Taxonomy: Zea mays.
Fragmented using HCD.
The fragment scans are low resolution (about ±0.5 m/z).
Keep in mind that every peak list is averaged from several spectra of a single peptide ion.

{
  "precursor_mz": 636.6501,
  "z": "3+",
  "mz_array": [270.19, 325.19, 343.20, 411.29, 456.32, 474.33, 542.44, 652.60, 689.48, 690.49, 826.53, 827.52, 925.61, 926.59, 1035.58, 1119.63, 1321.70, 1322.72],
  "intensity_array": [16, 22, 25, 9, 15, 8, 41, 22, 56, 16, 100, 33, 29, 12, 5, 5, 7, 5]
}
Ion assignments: 343.20 = b4-H2O; 456.32 = b5-H2O; 474.33 = b5; 542.44 = y6; 652.60 = y13-H2O++; 689.48 = y7; 690.49 = y7 13C; 826.53 = y8; 827.52 = y8 13C; 925.61 = y9; 926.59 = y9 13C; 1119.63 = y11; 1321.70 = y13; 1322.72 = y13 13C
Proposed sequence: DASSLLSN[Deamidated]GHVHFAAPAGR
Reliability: good
PTMs: deamidation on N8 | Backbone bonds with an ion: 7 of 18